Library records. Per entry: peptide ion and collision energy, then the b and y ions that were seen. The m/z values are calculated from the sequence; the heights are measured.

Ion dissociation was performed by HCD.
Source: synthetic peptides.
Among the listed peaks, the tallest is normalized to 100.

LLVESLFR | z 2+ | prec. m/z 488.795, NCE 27
175.1190 (rel. int. 2) [y1], 227.1754 (rel. int. 45) [b2], 322.1874 (rel. int. 2) [y2], 326.2438 (rel. int. 4) [b3], 375.7109 (rel. int. 5) [y6(2+)], 432.2529 (rel. int. 1) [y7(2+)]
435.2714 (rel. int. 3) [y3], 455.2864 (rel. int. 1) [b4], 522.3035 (rel. int. 22) [y4], 542.3184 (rel. int. 1) [b5], 651.3461 (rel. int. 43) [y5], 750.4145 (rel. int. 100) [y6]
863.4985 (rel. int. 12) [y7]

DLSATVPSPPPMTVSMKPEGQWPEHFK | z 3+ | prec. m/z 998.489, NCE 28
147.1128 (rel. int. 4) [y1], 229.1183 (rel. int. 5) [b2], 316.1503 (rel. int. 4) [b3], 387.1874 (rel. int. 4) [b4], 488.2351 (rel. int. 6) [b5], 587.3035 (rel. int. 4) [b6]
657.3355 (rel. int. 7) [y5], 966.4608 (rel. int. 8) [y16(2+)], 971.4734 (rel. int. 3) [y7], 1014.9871 (rel. int. 8) [y17(2+)], 1028.4949 (rel. int. 3) [y8], 1063.5135 (rel. int. 11) [y18(2+)]
1112.0399 (rel. int. 89) [y19(2+)], 1155.5559 (rel. int. 10) [y20(2+)], 1193.5870 (rel. int. 3) [b12], 1204.0823 (rel. int. 100) [y21(2+)], 1253.6165 (rel. int. 11) [y22(2+)], 1254.5902 (rel. int. 12) [y10]
1304.1404 (rel. int. 5) [y23(2+)]

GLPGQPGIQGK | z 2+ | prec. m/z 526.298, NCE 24
147.1128 (rel. int. 1) [y1], 171.1128 (rel. int. 2) [b2], 204.1343 (rel. int. 1) [y2], 268.1656 (rel. int. 1) [b3], 325.1870 (rel. int. 1) [b4], 332.1928 (rel. int. 1) [y3]
364.2085 (rel. int. 1) [y7(2+)], 441.2456 (rel. int. 100) [y9(2+)], 445.2769 (rel. int. 1) [y4], 453.2456 (rel. int. 2) [b5], 502.2984 (rel. int. 1) [y5], 550.2984 (rel. int. 1) [b6]
599.3511 (rel. int. 8) [y6], 720.4039 (rel. int. 1) [b8], 727.4097 (rel. int. 1) [y7], 784.4312 (rel. int. 1) [y8], 848.4625 (rel. int. 1) [b9], 881.4839 (rel. int. 5) [y9]

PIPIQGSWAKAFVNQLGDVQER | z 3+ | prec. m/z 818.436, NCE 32
175.1190 (rel. int. 19) [y1], 211.1441 (rel. int. 77) [b2], 304.1616 (rel. int. 8) [y2], 308.1969 (rel. int. 8) [b3], 408.7141 (rel. int. 1) [y7(2+)], 421.2809 (rel. int. 4) [b4]
432.2201 (rel. int. 15) [y3], 531.2885 (rel. int. 49) [y4], 549.3395 (rel. int. 2) [b5], 646.3155 (rel. int. 13) [y5], 703.3369 (rel. int. 100) [y6], 752.3994 (rel. int. 9) [y13(2+)]
755.4142 (rel. int. 2) [b14(2+)], 787.9179 (rel. int. 6) [y14(2+)], 816.4210 (rel. int. 51) [y7], 819.4435 (rel. int. 10) [b15(2+)], 879.4723 (rel. int. 2) [b8], 880.9576 (rel. int. 5) [y15(2+)]
924.4736 (rel. int. 3) [y16(2+)], 944.4796 (rel. int. 24) [y8], 950.5094 (rel. int. 3) [b9], 952.9843 (rel. int. 25) [y17(2+)], 1017.0136 (rel. int. 29) [y18(2+)], 1058.5225 (rel. int. 47) [y9]
1073.5557 (rel. int. 10) [y19(2+)], 1122.0820 (rel. int. 57) [y20(2+)], 1157.5909 (rel. int. 23) [y10], 1304.6593 (rel. int. 26) [y11], 1375.6964 (rel. int. 34) [y12], 1503.7914 (rel. int. 11) [y13]
1574.8285 (rel. int. 7) [y14], 1760.9078 (rel. int. 2) [y15]

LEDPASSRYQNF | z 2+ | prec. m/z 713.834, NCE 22
166.0863 (rel. int. 5) [y1], 243.1339 (rel. int. 48) [b2], 280.1292 (rel. int. 27) [y2], 358.1609 (rel. int. 71) [b3], 408.1878 (rel. int. 6) [y3], 455.2137 (rel. int. 3) [b4]
526.2507 (rel. int. 13) [b5], 535.2567 (rel. int. 100) [y9(2+)], 571.2511 (rel. int. 5) [y4], 574.2725 (rel. int. 7) [b10(2+)], 592.7702 (rel. int. 71) [y10(2+)], 613.2828 (rel. int. 11) [b6]
631.2940 (rel. int. 35) [b11(2+)], 657.2914 (rel. int. 7) [y11(2+)], 700.3148 (rel. int. 3) [b7], 727.3522 (rel. int. 8) [y5], 814.3842 (rel. int. 20) [y6], 856.4159 (rel. int. 7) [b8]
901.4163 (rel. int. 28) [y7], 972.4534 (rel. int. 11) [y8], 1019.4792 (rel. int. 11) [b9], 1069.5061 (rel. int. 80) [y9], 1147.5378 (rel. int. 28) [b10], 1184.5331 (rel. int. 57) [y10]
1261.5808 (rel. int. 1) [b11], 1313.5757 (rel. int. 3) [y11]

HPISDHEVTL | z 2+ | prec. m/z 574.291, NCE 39
132.1019 (rel. int. 10) [y1], 233.1496 (rel. int. 30) [y2], 235.1190 (rel. int. 41) [b2], 275.6346 (rel. int. 8) [b5(2+)], 344.1641 (rel. int. 100) [b6(2+)], 348.2030 (rel. int. 3) [b3]
408.6854 (rel. int. 65) [b7(2+)], 458.2196 (rel. int. 3) [b8(2+)], 461.2606 (rel. int. 1) [y4], 550.2620 (rel. int. 74) [b5], 598.3195 (rel. int. 3) [y5], 687.3209 (rel. int. 27) [b6]
816.3635 (rel. int. 10) [b7], 915.4319 (rel. int. 1) [b8], 1010.5153 (rel. int. 1) [y9]

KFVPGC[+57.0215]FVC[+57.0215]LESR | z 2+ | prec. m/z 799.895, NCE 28
175.1190 (rel. int. 2) [y1], 262.1510 (rel. int. 7) [y2], 276.1707 (rel. int. 7) [b2], 375.2391 (rel. int. 43) [b3], 391.1936 (rel. int. 1) [y3], 472.2918 (rel. int. 1) [b4]
504.2776 (rel. int. 1) [y4], 529.3133 (rel. int. 1) [b5], 535.7415 (rel. int. 1) [y8(2+)], 548.2593 (rel. int. 1) [b9(2+)], 612.7786 (rel. int. 25) [y10(2+)], 662.3129 (rel. int. 17) [y11(2+)]
664.3083 (rel. int. 4) [y5], 689.3439 (rel. int. 1) [b6], 735.8470 (rel. int. 1) [y12(2+)], 763.3767 (rel. int. 3) [y6], 836.4124 (rel. int. 1) [b7], 910.4451 (rel. int. 3) [y7]
935.4808 (rel. int. 1) [b8], 1070.4757 (rel. int. 2) [y8], 1127.4972 (rel. int. 7) [y9], 1224.5500 (rel. int. 100) [y10], 1323.6184 (rel. int. 10) [y11], 1337.6381 (rel. int. 2) [b11]
1470.6868 (rel. int. 5) [y12]

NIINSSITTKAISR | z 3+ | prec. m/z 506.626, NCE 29
175.1190 (rel. int. 4) [y1], 228.1343 (rel. int. 29) [b2], 262.1510 (rel. int. 2) [y2], 287.6872 (rel. int. 1) [y5(2+)], 338.2110 (rel. int. 1) [y6(2+)], 341.2183 (rel. int. 4) [b3]
375.2350 (rel. int. 2) [y3], 388.7349 (rel. int. 2) [y7(2+)], 445.2769 (rel. int. 2) [y8(2+)], 446.2722 (rel. int. 6) [y4], 455.2613 (rel. int. 1) [b4], 488.7929 (rel. int. 6) [y9(2+)]
532.3090 (rel. int. 16) [y10(2+)], 574.3671 (rel. int. 3) [y5], 589.3304 (rel. int. 48) [y11(2+)], 628.8641 (rel. int. 1) [b12(2+)], 645.8724 (rel. int. 100) [y12(2+)], 675.4148 (rel. int. 4) [y6]
702.4145 (rel. int. 2) [y13(2+)], 776.4625 (rel. int. 10) [y7], 889.5466 (rel. int. 3) [y8], 976.5786 (rel. int. 3) [y9], 1063.6106 (rel. int. 4) [y10], 1177.6536 (rel. int. 1) [y11]

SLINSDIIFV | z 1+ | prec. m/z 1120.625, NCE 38
201.1234 (rel. int. 100) [b2], 265.1547 (rel. int. 8) [y2], 314.2074 (rel. int. 35) [b3], 428.2504 (rel. int. 12) [b4], 515.2824 (rel. int. 12) [b5], 630.3093 (rel. int. 20) [b6]
743.3934 (rel. int. 2) [b7]

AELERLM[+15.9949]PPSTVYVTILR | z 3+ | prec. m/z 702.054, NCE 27
175.1190 (rel. int. 7) [y1], 201.0870 (rel. int. 17) [b2], 288.2030 (rel. int. 2) [y2], 301.2052 (rel. int. 2) [y5(2+)], 314.1711 (rel. int. 2) [b3], 356.7030 (rel. int. 2) [b6(2+)]
382.7369 (rel. int. 1) [y6(2+)], 401.2871 (rel. int. 4) [y3], 430.2207 (rel. int. 15) [b7(2+)], 478.7471 (rel. int. 9) [b8(2+)], 502.3347 (rel. int. 23) [y4], 527.2735 (rel. int. 5) [b9(2+)]
570.7896 (rel. int. 2) [b10(2+)], 574.8373 (rel. int. 3) [y10(2+)], 599.3148 (rel. int. 4) [b5], 601.4032 (rel. int. 23) [y5], 621.3134 (rel. int. 6) [b11(2+)], 623.3637 (rel. int. 100) [y11(2+)]
670.8476 (rel. int. 8) [b12(2+)], 696.8814 (rel. int. 2) [y12(2+)], 712.3988 (rel. int. 7) [b6], 752.3792 (rel. int. 6) [b13(2+)], 764.4665 (rel. int. 50) [y6], 801.9135 (rel. int. 3) [b14(2+)]
831.4740 (rel. int. 1) [y14(2+)], 859.4342 (rel. int. 77) [b7], 863.5349 (rel. int. 11) [y7], 895.9953 (rel. int. 11) [y15(2+)], 952.5374 (rel. int. 23) [y16(2+)], 956.4870 (rel. int. 1) [b8]
964.5826 (rel. int. 8) [y8], 1051.6146 (rel. int. 5) [y9], 1140.5718 (rel. int. 2) [b10], 1148.6674 (rel. int. 7) [y10], 1241.6195 (rel. int. 5) [b11], 1245.7201 (rel. int. 11) [y11]
1340.6879 (rel. int. 4) [b12], 1503.7512 (rel. int. 2) [b13]